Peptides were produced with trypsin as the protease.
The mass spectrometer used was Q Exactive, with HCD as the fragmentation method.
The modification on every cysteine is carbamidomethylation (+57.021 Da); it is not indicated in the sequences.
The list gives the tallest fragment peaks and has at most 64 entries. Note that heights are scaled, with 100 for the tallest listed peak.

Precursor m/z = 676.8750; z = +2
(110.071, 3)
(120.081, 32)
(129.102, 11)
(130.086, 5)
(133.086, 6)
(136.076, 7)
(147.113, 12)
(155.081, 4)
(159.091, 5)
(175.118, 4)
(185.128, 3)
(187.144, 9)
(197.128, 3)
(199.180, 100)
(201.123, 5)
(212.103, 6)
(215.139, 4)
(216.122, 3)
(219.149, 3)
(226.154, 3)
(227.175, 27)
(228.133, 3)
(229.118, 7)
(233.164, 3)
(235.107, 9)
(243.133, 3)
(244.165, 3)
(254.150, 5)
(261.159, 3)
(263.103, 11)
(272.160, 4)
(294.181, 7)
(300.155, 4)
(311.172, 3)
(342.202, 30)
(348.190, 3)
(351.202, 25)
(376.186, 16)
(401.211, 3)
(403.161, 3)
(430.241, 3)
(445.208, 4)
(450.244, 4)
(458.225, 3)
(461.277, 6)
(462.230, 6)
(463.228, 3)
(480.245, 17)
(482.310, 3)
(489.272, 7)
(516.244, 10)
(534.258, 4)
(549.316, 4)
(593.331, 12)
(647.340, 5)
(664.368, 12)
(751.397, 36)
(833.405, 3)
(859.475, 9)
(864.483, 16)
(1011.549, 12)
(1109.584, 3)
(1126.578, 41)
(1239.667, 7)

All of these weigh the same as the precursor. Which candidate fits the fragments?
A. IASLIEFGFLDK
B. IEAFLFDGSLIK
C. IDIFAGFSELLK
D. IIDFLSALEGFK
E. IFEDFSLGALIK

It's D: IIDFLSALEGFK. Matches among the b and y ions: 4 for A, 3 for B, 7 for C, 14 for D and 3 for E.

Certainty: 99%
Peaks accounted for: 120.08 = imm(F), 129.10 = y1-H2O, 130.09 = y1-NH3, 147.11 = y1, 185.13 = int(AL), 199.18 = a2, 201.12 = int(LS), 215.14 = int(LE-CO), 227.18 = b2, 229.12 = int(ID), 233.16 = int(FL-CO), 235.11 = int(DF-CO), 243.13 = int(LE), 254.15 = int(LSA-H2O), 261.16 = int(FL), 263.10 = int(DF), 272.16 = int(LSA), 294.18 = y2, 300.16 = int(LEG), 342.20 = b3, 348.19 = int(FLS), 351.20 = y3, 376.19 = int(IDF), 461.28 = a4, 462.23 = y4-H2O, 480.25 = y4, 489.27 = b4, 593.33 = y5, 647.34 = y6-NH3, 664.37 = y6, 751.40 = y7, 864.48 = y8, 1011.55 = y9, 1126.58 = y10, 1239.67 = y11